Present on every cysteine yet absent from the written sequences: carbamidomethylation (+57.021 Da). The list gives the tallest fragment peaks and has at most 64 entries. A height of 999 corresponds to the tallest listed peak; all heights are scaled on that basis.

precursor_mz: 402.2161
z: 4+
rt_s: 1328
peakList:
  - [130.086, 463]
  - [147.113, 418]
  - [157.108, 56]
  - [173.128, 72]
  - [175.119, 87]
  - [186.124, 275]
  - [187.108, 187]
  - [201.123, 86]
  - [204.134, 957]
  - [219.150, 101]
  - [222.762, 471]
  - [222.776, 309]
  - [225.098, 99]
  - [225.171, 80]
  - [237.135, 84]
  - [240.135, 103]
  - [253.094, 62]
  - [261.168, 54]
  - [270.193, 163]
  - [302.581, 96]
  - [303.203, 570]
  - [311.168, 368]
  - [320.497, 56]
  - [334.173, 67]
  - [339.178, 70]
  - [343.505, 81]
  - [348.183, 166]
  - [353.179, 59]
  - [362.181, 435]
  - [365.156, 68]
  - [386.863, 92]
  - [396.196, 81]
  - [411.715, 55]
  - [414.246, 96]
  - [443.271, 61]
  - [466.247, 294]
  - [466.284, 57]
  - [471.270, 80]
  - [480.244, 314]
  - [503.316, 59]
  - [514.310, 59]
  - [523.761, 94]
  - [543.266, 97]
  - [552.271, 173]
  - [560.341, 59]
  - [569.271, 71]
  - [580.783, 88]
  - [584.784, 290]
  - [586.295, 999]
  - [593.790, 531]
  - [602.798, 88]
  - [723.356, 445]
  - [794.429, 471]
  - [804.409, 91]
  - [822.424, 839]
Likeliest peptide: RLSGGDHVHSGTVVGK
Match probability: 99%
Other possibilities: none close
Theoretical neutral mass: 1604.8383 Da | Error: -1.9 ppm | Matched intensity: 73% | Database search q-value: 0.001 | Neutral mass: 1604.835 Da
Matched peaks:
mz,ion
147.113,y1
204.134,y2
303.203,y3
503.316,y5
560.341,y6
270.193,b2
414.246,b4
471.270,b5
586.295,b6
723.356,b7
362.181,b7^2
822.424,b8
411.715,b8^2
480.244,b9^2
320.497,b9^3
523.761,b10^2
552.271,b11^2
602.798,b12^2
130.086,y1-NH3
186.124,y2-H2O
187.108,y2-NH3
569.271,b6-NH3
353.179,b7-H2O^2
804.409,b8-H2O
543.266,b11-H2O^2
593.790,b12-H2O^2
443.271,a5
794.429,a8
173.128,int LS-CO
201.123,int LS
225.098,int HS
237.135,int HV
253.094,int DH

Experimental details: The sample under study is from Cajanus cajan. Experimental condition: material: leaf. The protease here was trypsin. MS used: Q Exactive HF.